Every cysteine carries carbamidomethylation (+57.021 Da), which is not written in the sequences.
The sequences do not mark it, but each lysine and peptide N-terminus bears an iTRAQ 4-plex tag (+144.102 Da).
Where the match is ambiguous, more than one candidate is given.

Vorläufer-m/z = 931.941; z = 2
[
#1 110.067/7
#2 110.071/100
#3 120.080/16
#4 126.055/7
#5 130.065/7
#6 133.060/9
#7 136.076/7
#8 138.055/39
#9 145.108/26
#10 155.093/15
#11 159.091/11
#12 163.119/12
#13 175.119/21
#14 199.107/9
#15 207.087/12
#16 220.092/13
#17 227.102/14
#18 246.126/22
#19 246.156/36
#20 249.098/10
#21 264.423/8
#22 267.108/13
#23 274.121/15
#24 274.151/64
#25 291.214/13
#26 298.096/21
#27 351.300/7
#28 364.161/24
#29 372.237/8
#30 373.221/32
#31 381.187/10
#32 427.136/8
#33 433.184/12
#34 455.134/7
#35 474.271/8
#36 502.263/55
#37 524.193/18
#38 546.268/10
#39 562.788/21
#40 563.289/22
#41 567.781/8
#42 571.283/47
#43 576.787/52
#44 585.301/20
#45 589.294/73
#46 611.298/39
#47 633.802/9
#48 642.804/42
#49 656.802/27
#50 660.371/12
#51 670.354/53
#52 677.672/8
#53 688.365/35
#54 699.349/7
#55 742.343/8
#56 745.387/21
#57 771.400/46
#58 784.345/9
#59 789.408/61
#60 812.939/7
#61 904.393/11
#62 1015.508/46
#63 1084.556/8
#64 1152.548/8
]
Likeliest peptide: EVESVTPEHCIFASN - 99%
Molecular formula: C77[13C]3H123N20[15N]O28S
Cleavages seen: 11 of 14
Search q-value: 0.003
Residues whose order the peaks leave open: P7-E8, I11-A13
Assigned peaks:
110.071  immonium H
120.080  immonium F
133.060  y1
145.108  intact tag
199.107  int TP
220.092  y2
227.102  int PE
246.126  int CI-CO
246.156  a1
249.098  int EH-H2O
267.108  int EH
274.121  int CI
274.151  b1
298.096  int HC
364.161  int PEH
373.221  b2
427.136  int EHC
474.271  a3
502.263  b3
524.193  int PEHC
567.781  b9-H2O++
571.283  b4-H2O
576.787  b9++
589.294  b4
656.802  b10++
660.371  a5
670.354  b5-H2O
688.365  b5
771.400  b6-H2O
784.345  int PEHCIF
789.408  b6
1015.508  b8
1152.548  b9

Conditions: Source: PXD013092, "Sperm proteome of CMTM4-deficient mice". Source organism: Mus musculus. The sample: material: sperm; itraq mix: Cmtm4 knockout and wild type. Cleavage enzyme: trypsin. Instrument for these spectra: Q Exactive.